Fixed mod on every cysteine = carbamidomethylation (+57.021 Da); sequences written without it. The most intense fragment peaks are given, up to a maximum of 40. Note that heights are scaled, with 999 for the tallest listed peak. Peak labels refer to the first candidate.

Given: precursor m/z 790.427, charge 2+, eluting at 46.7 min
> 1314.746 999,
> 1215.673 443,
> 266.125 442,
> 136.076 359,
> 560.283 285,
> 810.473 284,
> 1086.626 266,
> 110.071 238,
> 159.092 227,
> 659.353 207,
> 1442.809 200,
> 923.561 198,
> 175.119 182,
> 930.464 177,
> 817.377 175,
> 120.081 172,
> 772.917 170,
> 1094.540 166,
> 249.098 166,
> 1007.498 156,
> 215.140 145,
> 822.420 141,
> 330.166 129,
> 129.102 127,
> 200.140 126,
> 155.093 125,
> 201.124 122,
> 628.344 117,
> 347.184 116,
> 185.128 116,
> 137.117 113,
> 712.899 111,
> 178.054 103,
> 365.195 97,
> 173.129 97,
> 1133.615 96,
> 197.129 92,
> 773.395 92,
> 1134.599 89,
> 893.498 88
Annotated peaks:
110.07,Imm-H
136.08,Imm-Y
185.13,y1
249.10,b2-17
266.13,b2
347.18,b3-18
365.20,b3
712.90,y12-18^2
810.47,y7
923.56,y8
1086.63,y9
1215.67,y10
1314.75,y11
1442.81,y12
Possible identities:
  HQVEYLGLLENVR(+10): very high
PTMs: a heavy SILAC label on R13 | Formula: C64[13C]6H112N16[15N]4O21 | Matched intensity: 52% | Backbone bonds with an ion: 7 of 12 | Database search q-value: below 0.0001 | Taxon: Homo sapiens

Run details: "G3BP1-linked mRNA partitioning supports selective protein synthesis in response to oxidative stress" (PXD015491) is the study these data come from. Organism: Homo sapiens. The study asks how the stress granule nucleator G3BP1 partitions mRNAs and proteins under arsenite-induced oxidative stress in prostate cancer PC-3 cells. For proteomics, APEX proximity labelling compared heavy SILAC cells expressing APEX-G3BP1 with light SILAC cells expressing empty APEX vector, with or without arsenite. Biotinylated proteins were pulled down with streptavidin and the light and heavy samples were mixed per run. Sample details: strain: PC-3; material: cells; extract: streptavidin pull-down of APEX-biotinylated proteins; silac mix: light empty-vector APEX control and heavy APEX-G3BP1. Protease: trypsin. Instrument: Orbitrap Fusion Lumos, HCD.